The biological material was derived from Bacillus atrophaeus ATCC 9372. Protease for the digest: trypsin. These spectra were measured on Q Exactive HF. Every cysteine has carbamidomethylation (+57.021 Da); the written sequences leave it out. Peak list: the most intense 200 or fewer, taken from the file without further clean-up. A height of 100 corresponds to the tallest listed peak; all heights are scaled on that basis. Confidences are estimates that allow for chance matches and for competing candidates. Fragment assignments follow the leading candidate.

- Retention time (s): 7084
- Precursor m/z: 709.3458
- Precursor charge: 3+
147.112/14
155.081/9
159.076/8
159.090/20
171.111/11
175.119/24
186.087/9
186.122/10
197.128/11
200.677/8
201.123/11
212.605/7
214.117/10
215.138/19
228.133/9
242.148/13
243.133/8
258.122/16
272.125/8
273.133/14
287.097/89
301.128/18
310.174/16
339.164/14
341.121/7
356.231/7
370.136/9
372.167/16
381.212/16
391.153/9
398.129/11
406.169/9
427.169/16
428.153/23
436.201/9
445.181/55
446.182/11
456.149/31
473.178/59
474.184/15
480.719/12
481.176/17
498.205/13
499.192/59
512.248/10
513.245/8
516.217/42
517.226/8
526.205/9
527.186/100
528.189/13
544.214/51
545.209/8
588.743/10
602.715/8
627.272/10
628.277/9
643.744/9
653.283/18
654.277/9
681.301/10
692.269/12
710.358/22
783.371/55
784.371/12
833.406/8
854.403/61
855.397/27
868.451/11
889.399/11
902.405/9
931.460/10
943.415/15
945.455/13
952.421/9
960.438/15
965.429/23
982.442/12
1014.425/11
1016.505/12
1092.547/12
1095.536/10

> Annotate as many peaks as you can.
147.11 y1+, 214.12 int(AAA), 215.14 a2+, 228.13 int(AGV), 243.13 b2+, 272.13 int(GVD), 310.17 y2+, 339.16 b3-H2O+, 381.21 y3+, 481.18 int(DMAY), 512.25 y4+, 627.27 y5+, 653.28 b6-H2O+, 654.28 b6-NH3+, 783.37 y7+, 784.37 y7+ M+1, 854.40 y8+, 889.40 b8+, 943.42 b9-NH3+, 960.44 b9+, 965.43 y9-NH3+, 1095.54 y10+

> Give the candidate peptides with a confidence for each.
#1 EINANEFAAALQAGVDMAYK - very high